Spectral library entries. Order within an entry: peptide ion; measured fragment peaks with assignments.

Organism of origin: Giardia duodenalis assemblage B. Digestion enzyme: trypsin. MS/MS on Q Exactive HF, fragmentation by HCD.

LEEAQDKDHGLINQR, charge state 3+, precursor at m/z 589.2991
129.102  15
147.112  5
175.119  22 [y1]
183.076  4
197.128  6
200.103  6 [int. AQ]
215.139  100 [a2]
217.005  13
217.030  8
223.155  20
241.082  5 [int. EE-H2O]
243.134  57 [b2]
244.093  4 [int. QD]
244.133  9
251.151  15
259.093  5 [int. EE]
302.319  7
302.354  4
311.136  4
372.179  12 [b3]
417.220  17 [y3]
419.237  9 [y7++]
426.157  4
443.217  4 [b4]
476.748  4 [y8++]
502.584  8
519.747  4
530.303  22 [y4]
533.776  4
539.929  5
540.801  19 [y9++]
545.607  8
545.938  12
562.259  5 [b10++]
571.321  10
572.298  4
577.294  6
598.316  11 [y10++]
643.388  13 [y5]
653.336  10 [y11-H2O++]
653.832  21 [y11-NH3++]
662.345  8 [y11++]
669.280  5 [b6-NH3]
687.301  4
688.857  6 [y12-H2O++]
689.349  5 [y12-NH3++]
697.860  39 [y12++]
700.410  43 [y6]
744.385  4
744.882  6
753.376  35 [y13-H2O++]
762.382  75 [y13++]
809.394  5
817.896  14 [y14-H2O++]
826.905  38 [y14++]
837.469  29 [y7]
927.473  19
929.417  4 [b8]
936.431  5
952.490  24 [y8]
1040.557  5
1080.581  7 [y9]
1195.618  4 [y10]
1735.391  4
Chance of being right: 0.99

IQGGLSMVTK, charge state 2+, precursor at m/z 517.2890
72.082  2 [V immonium]
74.061  9 [T immonium]
84.045  4 [Q-NH3 immonium]
84.081  7 [K-NH3 immonium]
86.091  4
86.097  100 [L/I immonium]
86.103  3
98.060  2
102.055  2
104.053  2 [M immonium]
110.072  5
120.081  11
129.103  14 [y1-H2O]
130.086  5 [y1-NH3]
131.118  16
136.076  4
142.122  4
143.082  2
147.113  8 [y1]
161.092  7
175.119  4
187.144  8
189.086  3
197.129  7
199.181  2
201.123  3 [int. LS]
203.102  3
204.134  4
207.111  2
208.096  3
214.154  2 [a2]
215.139  5
225.123  8 [b2-NH3]
231.097  3
242.149  11 [b2]
244.130  2
248.160  7 [y2]
302.316  7
302.359  3
311.170  2
317.191  3
326.170  4
344.179  3
347.228  3 [y3]
408.187  3
414.179  2
446.231  5
451.740  7 [y9-H2O++]
478.266  3 [y4]
545.267  2
565.302  7 [y5]
572.274  2
577.281  10
668.334  4
690.359  8
735.398  4 [y7]
742.660  3
783.362  2
792.427  28 [y8]
819.405  10
820.394  2
903.451  7 [y9-NH3]
920.460  5
982.633  2
Chance of being right: 0.99

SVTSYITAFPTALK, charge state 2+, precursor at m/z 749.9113
110.072  17
120.081  38 [F immonium]
129.102  19 [y1-H2O]
130.086  6 [y1-NH3]
136.076  66 [Y immonium]
147.113  14 [y1]
159.113  94 [a2]
161.092  8 [int. TS-CO]
171.076  20 [int. TS-H2O]
173.129  7 [int. VT-CO]
175.119  12
183.150  8
187.108  83 [b2]
189.087  13 [int. TS]
201.123  15 [int. VT]
215.139  8 [int. IT]
233.166  8
242.150  5
243.134  7
249.159  10 [int. YI-CO]
251.102  11 [int. SY]
252.133  9
260.196  9 [y2]
261.159  11
262.158  5
270.144  28 [b3-H2O]
277.154  10 [int. YI]
288.156  21 [b3]
302.330  13
305.151  7
331.232  13 [y3]
334.140  31 [int. TSY-H2O]
339.166  27
343.208  6
352.150  16 [int. TSY]
355.235  7
357.176  36 [b4-H2O]
375.186  6 [b4]
383.230  15 [int. PTAL]
403.161  5
406.200  7
421.174  7
492.243  9
502.227  18
510.257  6 [a5]
511.326  8 [y5-H2O]
520.240  20 [b5-H2O]
529.334  100 [y5]
538.256  5 [b5]
555.295  9
571.288  7
589.296  9
676.404  46 [y6]
702.380  7
733.328  7
747.438  35 [y7]
830.472  7 [y8-H2O]
846.412  7
848.487  97 [y8]
961.572  64 [y9]
1124.635  23 [y10]
1211.663  18 [y11]
1312.720  14 [y12]
1313.705  7
Chance of being right: 0.99

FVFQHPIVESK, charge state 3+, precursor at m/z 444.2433
101.071  3 [Q immonium]
103.055  2
104.053  2
110.072  19 [H immonium]
120.081  100 [F immonium]
129.102  13 [y1-H2O]
130.086  4 [y1-NH3]
136.076  11
147.113  12 [y1]
157.134  3
159.092  2
165.102  6
175.119  6
183.149  3 [int. PI-CO]
185.129  5
199.180  12
200.140  3
201.123  3
211.145  3 [int. PI]
216.134  3 [y2-H2O]
216.166  9
219.149  32 [a2]
227.175  5
234.144  12 [y2]
235.119  2 [int. HP]
247.144  5 [b2]
248.113  2
249.098  3
259.108  3
260.196  10
276.134  4 [int. FQ]
283.143  2
294.120  2
302.315  2
302.355  2
310.213  2 [int. PIV]
336.699  2 [y6++]
345.177  3 [y3-H2O]
359.028  3
363.187  2 [y3]
395.182  2
396.226  2 [y7-H2O++]
405.230  6 [y7++]
413.192  8 [int. FQH]
434.768  2
435.275  4
439.253  3 [int. PIVE]
460.746  3 [y8-NH3++]
462.256  4 [y4]
474.303  5
525.276  2
542.792  4 [y9++]
545.366  2
558.300  2
572.286  3
575.340  3 [y5]
576.316  2
589.329  3
609.342  2
660.367  21
672.392  21 [y6]
773.450  5
791.439  6 [y7-H2O]
809.445  7 [y7]
Chance of being right: 0.99